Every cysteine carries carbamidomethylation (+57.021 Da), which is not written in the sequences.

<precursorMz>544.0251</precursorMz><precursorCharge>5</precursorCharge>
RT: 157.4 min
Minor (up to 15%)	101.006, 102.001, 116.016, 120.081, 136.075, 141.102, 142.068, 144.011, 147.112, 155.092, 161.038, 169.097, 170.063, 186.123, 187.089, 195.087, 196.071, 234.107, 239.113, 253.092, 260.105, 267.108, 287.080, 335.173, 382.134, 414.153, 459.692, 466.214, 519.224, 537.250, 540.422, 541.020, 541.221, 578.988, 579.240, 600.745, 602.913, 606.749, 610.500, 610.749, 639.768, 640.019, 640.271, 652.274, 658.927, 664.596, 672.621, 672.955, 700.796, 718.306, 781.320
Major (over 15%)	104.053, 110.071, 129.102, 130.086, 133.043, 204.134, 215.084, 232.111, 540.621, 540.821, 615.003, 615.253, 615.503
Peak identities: M immonium = 104.05 | H immonium = 110.07 | y1-H2O = 129.10 | y1-NH3 = 130.09 | a1 = 133.04 | y1 = 147.11 | y2-H2O = 186.12 | HG internal = 195.09 | y2 = 204.13 | a2 = 232.11 | TH internal = 239.11 | DH internal = 253.09 | b2 = 260.11 | HE internal = 267.11 | y3 = 335.17 | DHE internal = 382.13 | y8^2+ = 459.69 | y4 = 466.21 | y13^3+ = 519.22 | y5 = 537.25 | prec-H2O^5+ = 540.42 | prec-NH3^5+ = 540.62 | prec-NH3^5+ isotope = 540.82 | prec-NH3^5+ 2nd isotope = 541.02 | prec-NH3^5+ 3rd isotope = 541.22 | y6 = 652.27 | y19^3+ = 672.62 | y19^3+ isotope = 672.96 | y12-H2O^2+ = 700.80 | y20^3+ = 718.31 | y7 = 781.32
Best hit: CVGSCHGGSTGTHQEKDHEDAMMGK
Certainty: 0.99
PTMs: only the fixed ones | Formula: C105H166N36O41S4 | Share of listed intensity explained: 54% | Cleavages seen: 12 of 24 | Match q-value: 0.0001 | Protein match: Uncharacterized protein (Bm1_46770, A8Q956) | Location: 29-53 | Protein's organism: Brugia malayi | Order taken from the database: C1-V2, G3-C5, G7-T12, H13-D17

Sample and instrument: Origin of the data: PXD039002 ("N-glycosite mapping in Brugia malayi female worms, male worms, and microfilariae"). The biological source of the sample is Brugia malayi. Recorded for this sample: material: whole worms; time: adult male; treatment: PNGase F deglycosylation in 18O water; extract: total tryptic peptides (no enrichment). enzyme=trypsin. MS/MS acquired on Q Exactive.